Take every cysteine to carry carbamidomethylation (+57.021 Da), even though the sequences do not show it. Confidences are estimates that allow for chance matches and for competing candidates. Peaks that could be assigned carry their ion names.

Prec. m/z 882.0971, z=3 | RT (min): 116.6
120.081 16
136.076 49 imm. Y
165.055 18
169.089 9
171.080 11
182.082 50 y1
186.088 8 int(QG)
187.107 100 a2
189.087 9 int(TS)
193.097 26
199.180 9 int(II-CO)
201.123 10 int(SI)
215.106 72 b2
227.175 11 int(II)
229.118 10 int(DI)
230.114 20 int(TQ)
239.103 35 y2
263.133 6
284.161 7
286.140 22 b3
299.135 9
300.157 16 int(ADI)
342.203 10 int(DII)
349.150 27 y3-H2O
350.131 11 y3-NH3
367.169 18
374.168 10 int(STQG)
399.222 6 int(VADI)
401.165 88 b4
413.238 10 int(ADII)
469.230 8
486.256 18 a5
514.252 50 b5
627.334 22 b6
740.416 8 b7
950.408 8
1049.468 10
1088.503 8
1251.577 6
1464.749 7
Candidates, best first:
#1 DVADIILTSIAQYTHGEYVSTQGY (90%)
Mods: none
Elemental formula: C118H178N28O41
Mass error: -0.4 ppm
Precursor neutral mass: 2643.269 Da
Termini: one end was not made by the enzyme
Order not fixed by the main ion series: D1-V2, T8-Q22

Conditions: This one is from Cercospora armoraciae. Experimental condition: material: hyphal exudate droplets; medium: potato dextrose agar; time: 20 days growth. The digesting enzyme was trypsin. The instrument in this experiment was Orbitrap Fusion Lumos.